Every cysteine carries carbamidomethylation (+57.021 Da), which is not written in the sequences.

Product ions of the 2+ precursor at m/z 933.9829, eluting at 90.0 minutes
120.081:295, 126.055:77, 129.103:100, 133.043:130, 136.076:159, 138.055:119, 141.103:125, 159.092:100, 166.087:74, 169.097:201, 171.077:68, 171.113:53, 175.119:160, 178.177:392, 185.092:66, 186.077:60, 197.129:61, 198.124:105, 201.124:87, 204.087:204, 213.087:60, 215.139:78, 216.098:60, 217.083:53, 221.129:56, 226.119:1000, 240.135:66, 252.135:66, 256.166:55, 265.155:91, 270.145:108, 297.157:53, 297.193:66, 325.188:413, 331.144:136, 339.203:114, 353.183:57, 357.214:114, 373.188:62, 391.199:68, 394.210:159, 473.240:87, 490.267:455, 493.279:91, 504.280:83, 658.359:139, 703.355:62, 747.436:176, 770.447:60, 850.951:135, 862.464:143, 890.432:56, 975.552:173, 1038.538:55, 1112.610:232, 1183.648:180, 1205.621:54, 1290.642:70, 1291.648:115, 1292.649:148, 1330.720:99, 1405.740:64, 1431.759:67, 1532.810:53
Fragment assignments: 166.087 = y1, 265.155 = y2, 490.267 = y4, 658.359 = y6, 256.166 = b3, 357.214 = b4, 504.280 = b5, 473.240 = y4-NH3, 339.203 = b4-H2O, 890.432 = b9-H2O, 120.081 = imm(F)
Possible peptides:
1. AAITFSTESLSTPAPQVF (0.90)
PTMs: none
Elemental formula: C85H131N19O28
Backbone bonds with an ion: 7 of 17
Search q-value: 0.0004
Protein: Metabotropic glycine receptor (Gpr158, Q8C419)
Position in protein: 174-191
Taxon: Mus musculus
Precursor neutral mass: 1865.951 Da

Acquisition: Experimental condition: organism: Mus musculus; material: brain; treatment: untreated; extract: MAX glycopeptide enrichment. The protein sample was treated with trypsin for digestion. The instrument in this experiment was Orbitrap Fusion Lumos; ions were fragmented by HCD.